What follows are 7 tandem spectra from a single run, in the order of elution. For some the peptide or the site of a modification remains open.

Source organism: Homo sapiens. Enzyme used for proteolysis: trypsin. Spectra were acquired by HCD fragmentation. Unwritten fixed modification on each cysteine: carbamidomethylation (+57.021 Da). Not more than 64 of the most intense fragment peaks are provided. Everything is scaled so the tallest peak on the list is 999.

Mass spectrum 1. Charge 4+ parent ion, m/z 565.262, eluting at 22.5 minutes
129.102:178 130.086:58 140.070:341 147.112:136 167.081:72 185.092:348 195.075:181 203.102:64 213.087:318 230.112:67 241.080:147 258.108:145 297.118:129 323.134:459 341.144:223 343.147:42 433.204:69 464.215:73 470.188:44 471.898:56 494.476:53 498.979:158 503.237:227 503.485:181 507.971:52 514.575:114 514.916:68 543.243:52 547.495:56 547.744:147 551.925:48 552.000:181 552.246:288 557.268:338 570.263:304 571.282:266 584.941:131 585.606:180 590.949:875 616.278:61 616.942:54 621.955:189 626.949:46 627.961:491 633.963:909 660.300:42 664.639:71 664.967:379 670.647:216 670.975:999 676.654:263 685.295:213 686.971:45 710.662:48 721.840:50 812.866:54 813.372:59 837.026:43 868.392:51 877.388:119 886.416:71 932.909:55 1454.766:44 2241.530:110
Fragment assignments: 147.112 (y1 +K); 433.204 (y4 +GND); 570.263 (y5 +H); 685.295 (y6 +D); 343.147 (y6++); 813.372 (y7 +K); 464.215 (y8++ +N); 571.282 (y10++ +TL); 514.575 (y13+++ +ERD); 557.268 (y14+++ +Q); 590.949 (y15+++ +T); 633.963 (y16+++ +E); 676.654 (y17+++ +Q); 129.102 (y1-H2O); 130.086 (y1-NH3); 552.246 (y5-H2O); 213.087 (b2-H2O); 341.144 (b3-H2O); 470.188 (b4-H2O); 932.909 (b16-H2O++); 203.102 (a2); 230.112 (int. TQ); 258.108 (int. QE)
Putative IDs:
1. ETQETQERDTLNKDHGNDK (very high)
Organism: Homo sapiens

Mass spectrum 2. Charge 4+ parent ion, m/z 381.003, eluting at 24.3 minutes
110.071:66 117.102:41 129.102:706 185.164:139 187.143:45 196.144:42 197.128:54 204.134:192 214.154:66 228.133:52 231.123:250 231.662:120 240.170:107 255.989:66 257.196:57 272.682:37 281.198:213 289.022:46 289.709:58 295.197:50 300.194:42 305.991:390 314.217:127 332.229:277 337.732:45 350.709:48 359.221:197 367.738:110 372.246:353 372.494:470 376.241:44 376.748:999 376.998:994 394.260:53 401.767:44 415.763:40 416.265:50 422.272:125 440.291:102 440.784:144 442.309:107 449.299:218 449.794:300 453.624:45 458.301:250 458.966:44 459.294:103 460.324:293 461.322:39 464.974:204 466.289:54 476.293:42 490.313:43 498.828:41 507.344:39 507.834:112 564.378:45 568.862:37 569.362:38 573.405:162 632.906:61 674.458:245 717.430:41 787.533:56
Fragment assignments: 204.134 (y2 +GK); 332.229 (y3 +K); 460.324 (y4 +K); 573.405 (y5 +I); 674.458 (y6 +T); 337.732 (y6++); 787.533 (y7 +I); 458.301 (y8++ +Q); 507.834 (y9++ +V); 564.378 (y10++ +L); 632.906 (y11++ +H); 422.272 (y11+++); 464.974 (y12+++ +K); 257.196 (b2 +KK); 129.102 (b2++); 394.260 (b3 +H); 507.344 (b4 +L); 367.738 (b6++ +VQ); 458.966 (b12+++); 314.217 (y3-H2O); 449.299 (y8-H2O++); 449.794 (y8-NH3++); 498.828 (y9-H2O++); 240.170 (b2-NH3); 376.241 (b3-H2O); 490.313 (b4-NH3); 295.197 (b5-NH3++); 717.430 (b6-NH3); 359.221 (b6-NH3++); 415.763 (b7-NH3++); 466.289 (b8-NH3++); 376.748 (prec-NH3++++); 228.133 (int. VQ); 110.071 (H immonium); 376.998 (prec-NH3++++ M+1)
Putative IDs:
1. KKHLVQITIKKGK (very high)
Organism: Homo sapiens

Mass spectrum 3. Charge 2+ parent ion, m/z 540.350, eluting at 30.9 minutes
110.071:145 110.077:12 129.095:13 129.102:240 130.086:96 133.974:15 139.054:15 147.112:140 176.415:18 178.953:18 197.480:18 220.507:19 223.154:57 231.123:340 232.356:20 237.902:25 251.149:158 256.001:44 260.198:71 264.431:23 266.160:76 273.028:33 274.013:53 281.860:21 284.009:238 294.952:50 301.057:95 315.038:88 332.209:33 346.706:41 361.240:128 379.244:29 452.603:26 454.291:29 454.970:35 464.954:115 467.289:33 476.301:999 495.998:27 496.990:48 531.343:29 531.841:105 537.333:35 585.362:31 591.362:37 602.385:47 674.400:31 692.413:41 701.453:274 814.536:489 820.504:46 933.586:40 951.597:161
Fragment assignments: 147.112 (y1 +K); 260.198 (y2 +I); 361.240 (y3 +T); 602.385 (y5 +QI); 701.453 (y6 +V); 814.536 (y7 +L); 951.597 (y8 +H); 476.301 (y8++); 266.160 (b2 +KH); 379.244 (b3 +L); 820.504 (b7); 933.586 (b8 +I); 129.102 (y1-H2O); 130.086 (y1-NH3); 585.362 (y5-NH3); 531.343 (prec-H2O++); 531.841 (prec-NH3++); 223.154 (int. HL-CO); 251.149 (int. HL); 110.071 (H immonium)
Putative IDs:
1. KHLVQITIK (very high)
Organism: Homo sapiens

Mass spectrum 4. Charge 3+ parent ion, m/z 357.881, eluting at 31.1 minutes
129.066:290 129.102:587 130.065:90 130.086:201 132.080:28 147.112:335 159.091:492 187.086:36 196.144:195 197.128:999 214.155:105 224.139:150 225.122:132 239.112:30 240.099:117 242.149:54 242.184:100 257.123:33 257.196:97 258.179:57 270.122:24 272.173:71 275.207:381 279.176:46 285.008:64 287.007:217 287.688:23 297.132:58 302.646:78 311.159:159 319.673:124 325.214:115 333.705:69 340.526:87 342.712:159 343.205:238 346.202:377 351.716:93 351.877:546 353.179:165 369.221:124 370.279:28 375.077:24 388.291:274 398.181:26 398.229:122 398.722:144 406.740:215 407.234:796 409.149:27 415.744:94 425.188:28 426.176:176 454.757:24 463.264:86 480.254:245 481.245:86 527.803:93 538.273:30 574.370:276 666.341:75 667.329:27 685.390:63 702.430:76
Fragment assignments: 147.112 (y1 +K); 275.207 (y2 +K); 388.291 (y3 +I); 574.370 (y4 +W); 287.688 (y4++); 702.430 (y5 +Q); 351.716 (y5++); 415.744 (y6++ +Q); 242.149 (b2 +QI); 463.264 (b7++); 129.102 (y1-H2O); 130.086 (y1-NH3); 257.196 (y2-H2O); 258.179 (y2-NH3); 370.279 (y3-H2O); 279.176 (y4-NH3++); 343.205 (y5-NH3++); 407.234 (y6-NH3++); 224.139 (b2-H2O); 225.122 (b2-NH3); 353.179 (b3-NH3); 480.254 (b4-H2O); 214.155 (a2); 351.877 (prec-H2O+++); 242.184 (int. IK); 257.123 (int. QQ); 159.091 (W immonium)
Putative IDs:
1. QIQQWIKK (very high)
Organism: Homo sapiens

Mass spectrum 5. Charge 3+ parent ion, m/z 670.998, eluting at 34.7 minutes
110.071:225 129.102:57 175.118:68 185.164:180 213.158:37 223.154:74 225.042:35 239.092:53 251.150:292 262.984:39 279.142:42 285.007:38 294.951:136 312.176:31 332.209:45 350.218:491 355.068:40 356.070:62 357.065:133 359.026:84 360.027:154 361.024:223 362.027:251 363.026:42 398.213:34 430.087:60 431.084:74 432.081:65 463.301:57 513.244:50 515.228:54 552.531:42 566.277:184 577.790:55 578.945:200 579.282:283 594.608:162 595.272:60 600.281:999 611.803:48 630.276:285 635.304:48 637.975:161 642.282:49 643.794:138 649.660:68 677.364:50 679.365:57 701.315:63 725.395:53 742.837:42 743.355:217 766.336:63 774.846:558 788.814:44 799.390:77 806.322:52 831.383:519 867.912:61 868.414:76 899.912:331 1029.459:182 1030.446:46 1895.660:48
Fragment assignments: 175.118 (y1 +R); 312.176 (y2 +H); 630.276 (y5 +GNM[+15.9949]); 743.355 (y6 +L); 1029.459 (y9 +GND); 515.228 (y9++); 579.282 (y10++ +K); 643.794 (y11++ +E); 701.315 (y12++ +D); 774.846 (y13++ +F); 831.383 (y14++ +L); 899.912 (y15++ +H); 600.281 (y15+++); 637.975 (y16+++ +I); 213.158 (b2 +VI); 350.218 (b3 +H); 463.301 (b4 +L); 725.395 (b6 +FD); 566.277 (y5-CH4SO); 679.365 (y6-CH4SO); 766.336 (y13-NH3++); 799.390 (y14-CH4SO++); 867.912 (y15-CH4SO++); 332.209 (b3-H2O); 185.164 (a2); 649.660 (prec-CH4SO+++); 223.154 (int. IH-CO); 251.150 (int. IH); 513.244 (int. HLFD); 110.071 (H immonium); 868.414 (y15-CH4SO++ M+1)
Putative IDs:
1. VIHLFDEKGNDLGNM[+15.9949]HR (very high)
Organism: Homo sapiens

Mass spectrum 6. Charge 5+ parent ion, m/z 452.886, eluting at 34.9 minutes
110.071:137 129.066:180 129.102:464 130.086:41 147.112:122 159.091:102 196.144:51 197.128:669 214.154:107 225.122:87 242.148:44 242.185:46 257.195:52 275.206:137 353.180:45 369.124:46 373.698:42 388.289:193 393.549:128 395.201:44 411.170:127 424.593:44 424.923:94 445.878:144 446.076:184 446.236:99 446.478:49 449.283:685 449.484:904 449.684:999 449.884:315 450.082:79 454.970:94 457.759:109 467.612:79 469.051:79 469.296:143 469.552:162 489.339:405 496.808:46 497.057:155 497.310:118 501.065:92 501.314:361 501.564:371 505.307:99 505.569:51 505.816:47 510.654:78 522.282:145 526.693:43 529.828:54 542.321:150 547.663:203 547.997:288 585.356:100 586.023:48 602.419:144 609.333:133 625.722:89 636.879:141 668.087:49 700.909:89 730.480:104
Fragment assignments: 147.112 (y1 +K); 275.206 (y2 +K); 388.289 (y3 +I); 489.339 (y4 +T); 602.419 (y5 +I); 730.480 (y6 +Q); 242.148 (b2 +QI); 129.102 (y1-H2O); 130.086 (y1-NH3); 257.195 (y2-H2O); 225.122 (b2-NH3); 353.180 (b3-NH3); 214.154 (a2); 449.283 (prec-H2O^5); 110.071 (H immonium); 159.091 (W immonium); 449.484 (prec-H2O^5 M+1); 449.684 (prec-H2O^5 M+2); 449.884 (prec-H2O^5 M+3)
Putative IDs:
1. QIQQWIKKKHLVQITIKK (high)
Organism: Homo sapiens

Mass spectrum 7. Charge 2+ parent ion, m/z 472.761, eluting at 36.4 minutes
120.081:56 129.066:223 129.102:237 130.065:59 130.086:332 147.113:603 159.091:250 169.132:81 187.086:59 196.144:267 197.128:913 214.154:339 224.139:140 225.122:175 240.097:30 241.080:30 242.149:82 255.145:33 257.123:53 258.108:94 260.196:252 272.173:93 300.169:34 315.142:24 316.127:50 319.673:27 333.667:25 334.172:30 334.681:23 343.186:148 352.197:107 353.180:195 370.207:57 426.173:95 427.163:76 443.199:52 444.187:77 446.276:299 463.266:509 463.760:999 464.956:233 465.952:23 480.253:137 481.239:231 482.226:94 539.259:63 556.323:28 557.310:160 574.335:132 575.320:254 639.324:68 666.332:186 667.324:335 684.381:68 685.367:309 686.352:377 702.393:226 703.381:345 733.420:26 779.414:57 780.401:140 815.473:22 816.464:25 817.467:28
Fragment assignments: 147.113 (y1 +K); 260.196 (y2 +I); 446.276 (y3 +W); 574.335 (y4 +Q); 702.393 (y5 +Q); 815.473 (y6 +I); 242.149 (b2 +QI); 370.207 (b3 +Q); 129.102 (y1-H2O); 130.086 (y1-NH3); 556.323 (y4-H2O); 557.310 (y4-NH3); 685.367 (y5-NH3); 343.186 (y5-NH3++); 224.139 (b2-H2O); 225.122 (b2-NH3); 352.197 (b3-H2O); 353.180 (b3-NH3); 480.253 (b4-H2O); 481.239 (b4-NH3); 666.332 (b5-H2O); 667.324 (b5-NH3); 779.414 (b6-H2O); 780.401 (b6-NH3); 214.154 (a2); 463.266 (prec-H2O++); 463.760 (prec-NH3++); 257.123 (int. QQ); 272.173 (int. WI-CO); 300.169 (int. WI); 315.142 (int. QW); 443.199 (int. QQW); 159.091 (W immonium)
Putative IDs:
1. QIQQWIK picked at isotope +1 (moderate)
2. QIQQ[+0.9840]WIK (very low)
Organism: Homo sapiens